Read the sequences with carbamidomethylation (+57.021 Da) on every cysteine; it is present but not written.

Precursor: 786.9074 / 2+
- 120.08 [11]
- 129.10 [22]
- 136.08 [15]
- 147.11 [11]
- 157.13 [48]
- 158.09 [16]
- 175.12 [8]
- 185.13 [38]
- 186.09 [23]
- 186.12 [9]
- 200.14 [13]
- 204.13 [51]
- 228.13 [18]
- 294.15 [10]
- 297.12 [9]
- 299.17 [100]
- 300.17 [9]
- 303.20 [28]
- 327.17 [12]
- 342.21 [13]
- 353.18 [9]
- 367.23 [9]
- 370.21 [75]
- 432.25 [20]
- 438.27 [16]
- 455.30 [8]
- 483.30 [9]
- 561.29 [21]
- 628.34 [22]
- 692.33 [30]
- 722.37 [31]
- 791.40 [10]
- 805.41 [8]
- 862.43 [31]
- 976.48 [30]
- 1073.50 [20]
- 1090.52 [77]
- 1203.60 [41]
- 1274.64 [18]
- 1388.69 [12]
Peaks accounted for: y1+ 147.11, y2+ 204.13, y3+ 303.20, y4+ 432.25, y5+ 561.29, y6+ 692.33, y7+ 805.41, y8+ 862.43, y9+ 976.48, y10+ 1090.52, y11+ 1203.60, y12+ 1274.64, y13+ 1388.69, b2+ 185.13, b3+ 299.17, b4+ 370.21, b5+ 483.30, y1-H2O+ 129.10, y2-H2O+ 186.12, y10-NH3+ 1073.50, b4-NH3+ 353.18, a2+ 157.13, a4+ 342.21, a5+ 455.30, internal NA-CO 158.09, internal NA 186.09, internal LN-CO 200.14, internal LN 228.13
Sequence: ALNALNNGLMEEVGK (secure, 99%)
Modified residues: none; Monoisotopic mass: 1571.7977 Da; Error: +1.6 ppm; Backbone bonds with an ion: 13 of 14; Observed mass: 1571.800 Da; Residues the ladder does not order: A1-L2

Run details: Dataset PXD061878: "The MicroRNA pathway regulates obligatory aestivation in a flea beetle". Sample source (organism): Psylliodes chrysocephalus. Recorded for this sample: material: whole body, adult females (pool of 4). The digestion used trypsin. MS instrument: Q Exactive | fragmentation: HCD.